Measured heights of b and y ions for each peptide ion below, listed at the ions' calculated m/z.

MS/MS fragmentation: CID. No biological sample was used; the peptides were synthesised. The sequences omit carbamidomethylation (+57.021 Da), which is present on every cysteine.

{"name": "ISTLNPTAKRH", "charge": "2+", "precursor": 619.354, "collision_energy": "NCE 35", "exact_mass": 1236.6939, "mass_to_charge": [201.1234,302.1711,312.1779,355.2088,412.2303,415.2551,440.2728,463.7689,468.7723,511.3099,519.2961,529.2980,541.8195,562.8122,612.3576,709.4104,727.3985,798.4356,823.4533,926.5306,936.5374,1037.5851,1082.6317,1124.6171], "RelativeIntensity": [8.86,2.53,13.93,6.33,8.86,3.80,7.59,1.27,11.40,13.93,34.18,12.66,22.79,30.37,6.33,100.00,1.27,26.59,44.31,5.06,6.33,3.80,32.91,1.27], "assignment": ["b2","b3","y2","y6++","y7++","b4","y3","b9++","y8++","y4","y9++","b5","b10++","y10++","y5","y6","b7","b8","y7","b9","y8","y9","b10","y10"]}

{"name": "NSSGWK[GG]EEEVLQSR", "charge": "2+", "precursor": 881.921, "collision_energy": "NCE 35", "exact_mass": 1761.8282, "mass_to_charge": [262.1510,346.1357,390.2096,452.2014,503.2936,532.2150,602.3621,616.3175,687.3203,709.3572,731.4046,737.8679,751.3495,774.3529,781.3839,794.8655,824.8999,860.4472,903.3955,989.4898,1032.4381,1161.4807,1231.6277,1260.5491,1373.6332,1417.7070,1474.7285,1501.6918,1561.7605,1588.7238], "RelativeIntensity": [9.00,2.00,38.99,1.00,77.00,6.00,46.00,13.00,1.00,17.00,42.99,47.00,2.00,26.00,74.02,1.00,100.00,50.00,8.00,99.02,11.00,15.00,64.99,32.01,29.00,7.00,11.00,18.01,2.00,6.00], "assignment": ["y2","b4","y3","b7++","y4","b5","y5","y9++","b11++","y10++","y6","y11++","b12++","b6","y12++","b13++","y13++","y7","b7","y8","b8","b9","y9","b10","b11","y10","y11","b12","y12","b13"]}

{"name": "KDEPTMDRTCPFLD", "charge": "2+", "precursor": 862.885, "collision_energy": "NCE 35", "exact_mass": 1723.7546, "mass_to_charge": [373.1718,470.2245,487.2240,491.2500,617.7632,651.2807,666.2896,676.8023,702.3127,739.8238,741.3236,796.3658,798.8371,817.3397,908.4294,973.4407,1023.4564,1074.4884,1154.4969,1234.5190,1255.5446,1331.5719,1352.5973,1481.6399,1596.6669], "RelativeIntensity": [6.00,1.00,1.00,13.00,2.00,4.00,7.00,3.00,5.00,30.00,8.00,100.00,3.00,20.00,25.00,9.00,9.00,4.00,5.00,9.00,2.00,1.00,32.01,10.00,8.00], "assignment": ["b3","b4","b8++","y4","b10++","y5","b11++","y11++","b6","b12++","y12++","b13++","y13++","b7","y7","b8","y8","b9","y9","b10","y10","b11","y11","y12","y13"]}

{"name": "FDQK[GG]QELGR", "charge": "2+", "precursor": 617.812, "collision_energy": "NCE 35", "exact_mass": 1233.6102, "mass_to_charge": [175.1190,232.1404,263.1026,345.2245,381.1825,391.1612,422.7354,445.7038,474.2671,486.7647,502.2458,530.7565,544.2782,602.3256,633.2991,761.3577,844.4636,890.4003,972.5221,1003.4843,1060.5059,1087.5491], "RelativeIntensity": [7.00,56.01,15.00,66.99,1.00,21.00,6.00,5.00,66.02,68.99,6.00,5.00,39.99,100.00,33.01,30.00,74.02,31.01,8.00,54.00,7.00,8.00], "assignment": ["y1","y2","b2","y3","b5++","b3","y6++","b6++","y4","y7++","b7++","b8++","y8++","y5","b4","b5","y6","b6","y7","b7","b8","y8"]}

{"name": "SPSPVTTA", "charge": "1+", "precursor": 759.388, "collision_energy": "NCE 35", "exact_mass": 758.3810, "mass_to_charge": [272.1241,292.1503,369.1768,468.2453,488.2715,569.2930,575.3035,670.3406,672.3563], "RelativeIntensity": [3.00,6.00,3.00,54.00,100.00,34.01,30.00,32.01,3.00], "assignment": ["b3","y3","b4","b5","y5","b6","y6","b7","y7"]}

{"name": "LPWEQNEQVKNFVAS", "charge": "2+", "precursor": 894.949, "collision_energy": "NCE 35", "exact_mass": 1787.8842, "mass_to_charge": [397.2234,423.2238,526.2660,537.2667,568.2908,626.8196,632.3200,654.3246,665.3617,683.8411,696.8413,757.3754,764.4301,768.3675,789.8810,806.9095,838.4073,842.4281,897.4101,1021.5313,1025.4686,1124.5371,1135.5742,1252.6321,1263.6328,1366.6750,1392.6754,1513.7434,1578.7546,1612.8118], "RelativeIntensity": [6.00,1.00,9.00,3.00,2.00,2.00,3.00,12.00,39.99,8.00,2.00,37.99,17.00,16.00,14.00,54.98,24.00,62.99,4.00,4.00,22.00,100.00,9.00,16.00,6.00,5.00,5.00,6.00,3.00,2.00], "assignment": ["b3","y4","b4","y5","y10++","b10++","y11++","b5","y6","b11++","y12++","b12++","y7","b6","y13++","b13++","y14++","b14++","b7","y9","b8","b9","y10","b10","y11","b11","y12","b12","y13","b13"]}

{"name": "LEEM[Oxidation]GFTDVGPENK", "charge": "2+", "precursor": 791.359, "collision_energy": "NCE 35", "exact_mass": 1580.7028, "mass_to_charge": [243.1339,261.1557,372.1765,390.1983,487.2511,519.2119,544.2725,576.2334,605.7740,643.3409,670.2953,723.3018,734.8167,758.3679,824.3495,859.4156,939.3764,1006.4840,1038.4448,1063.5055,1095.4663,1192.5190,1210.5409,1321.5616,1339.5835,1435.6046], "RelativeIntensity": [3.66,6.10,3.66,1.22,24.39,8.54,100.00,4.88,2.44,34.16,28.05,14.64,3.66,29.27,7.32,43.90,20.73,12.19,46.34,37.79,13.42,1.22,15.86,8.54,9.75,4.88], "assignment": ["b2","y2","b3","y3","y4","b4","y5","b5","y11++","y6","y12++","b6","y13++","y7","b7","y8","b8","y9","b9","y10","b10","b11","y11","b12","y12","b13"]}

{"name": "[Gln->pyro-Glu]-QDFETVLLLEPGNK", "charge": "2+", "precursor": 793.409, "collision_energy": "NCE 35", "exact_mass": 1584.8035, "mass_to_charge": [318.1772,415.2299,491.8002,503.1772,544.2725,604.2249,657.3566,680.3796,703.2933,770.4407,816.3774,883.5247,929.4615,982.5931,1042.5455,1083.6409,1171.5881,1439.7053], "RelativeIntensity": [2.00,68.99,2.00,2.00,95.02,5.00,43.99,4.00,21.00,35.01,35.01,43.99,73.00,4.00,100.00,3.00,45.00,3.00], "assignment": ["y3","y4","y9++","b4","y5","b5","y6","y12++","b6","y7","b7","y8","b8","y9","b9","y10","b10","b13"]}